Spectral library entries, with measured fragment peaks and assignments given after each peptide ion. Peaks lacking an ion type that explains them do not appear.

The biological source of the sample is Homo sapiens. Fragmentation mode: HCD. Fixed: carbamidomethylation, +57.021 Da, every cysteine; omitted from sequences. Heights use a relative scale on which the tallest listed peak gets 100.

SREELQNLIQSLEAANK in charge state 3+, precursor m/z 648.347
- 242.150	13 <internal LQ>
- 332.193	9 <y(3)>
- 403.232	15 <y(4)>
- 420.699	12 <b(7)-17^2>
- 421.722	9 <y(8)-18^2>
- 429.212	30 <b(7)^2>
- 477.243	16 <b(8)-17^2>
- 485.752	86 <b(8)^2>
- 487.265	16 <y(9)^2>
- 532.277	14 <y(5)>
- 542.297	28 <b(9)^2>
- 732.390	46 <y(7)>
- 743.370	15 <b(6)>
- 842.436	13 <y(8)-18>
- 843.426	44 <y(8)-17>
- 857.413	53 <b(7)>
- 860.448	100 <y(8)>
- 970.503	80 <b(8)>
- 973.534	45 <y(9)>
- 1083.582	15 <b(9)>
Probability correct: 99%

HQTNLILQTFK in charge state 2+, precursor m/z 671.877
- 101.071	9 <imm(Q)>
- 110.072	100 <imm(H)>
- 120.081	22 <imm(F)>
- 129.102	27 <y(1)-18>
- 130.086	10 <y(1)-17>
- 147.113	28 <y(1)>
- 248.115	7 <b(2)-18>
- 249.098	23 <b(2)-17>
- 266.124	44 <b(2)>
- 294.181	17 <y(2)>
- 329.182	6 <internal TNL>
- 367.172	5 <b(3)>
- 395.228	15 <y(3)>
- 523.286	10 <y(4)>
- 594.305	12 <b(5)>
- 636.371	24 <y(5)>
- 662.869	14 <p-18^2>
- 707.384	18 <b(6)>
- 749.457	9 <y(6)>
- 820.465	11 <b(7)>
- 976.585	8 <y(8)>
- 1060.606	13 <y(9)-17>
- 1077.630	33 <y(9)>
- 1205.683	13 <y(10)>
Probability correct: 99%

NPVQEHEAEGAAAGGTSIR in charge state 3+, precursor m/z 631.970
- 115.087	2 <internal AA-28>
- 143.081	4 <internal AA>
- 173.128	4 <internal SI-28>
- 175.118	7 <y(1)>
- 184.107	4 <a(2)>
- 200.104	4 <internal GAA>
- 201.123	5 <internal SI>
- 212.102	6 <b(2)>
- 294.143	7 <b(3)-17>
- 311.169	6 <b(3)>
- 331.184	2 <y(7)^2>
- 375.233	6 <y(3)>
- 476.280	6 <y(4)>
- 517.730	6 <b(9)^2>
- 533.305	22 <y(5)>
- 537.731	8 <b(10)-17^2>
- 546.242	23 <b(10)^2>
- 573.244	4 <b(11)-17^2>
- 573.743	4 <b(11)-17^2 M+1>
- 581.760	11 <b(11)^2>
- 590.325	100 <y(6)>
- 617.278	5 <b(12)^2>
- 661.362	65 <y(7)>
- 663.826	4 <y(14)^2>
- 732.399	43 <y(8)>
- 783.371	5 <y(16)-18^2>
- 803.439	5 <y(9)>
- 834.367	6 <b(7)>
- 860.457	13 <y(10)>
- 989.503	8 <y(11)>
- 1060.527	8 <y(12)>
- 1074.451	4 <b(10)-17>
- 1091.470	5 <b(10)>
- 1162.500	5 <b(11)>
- 1163.497	7 <b(11) M+1>
- 1189.574	4 <y(13)>
Probability correct: 90%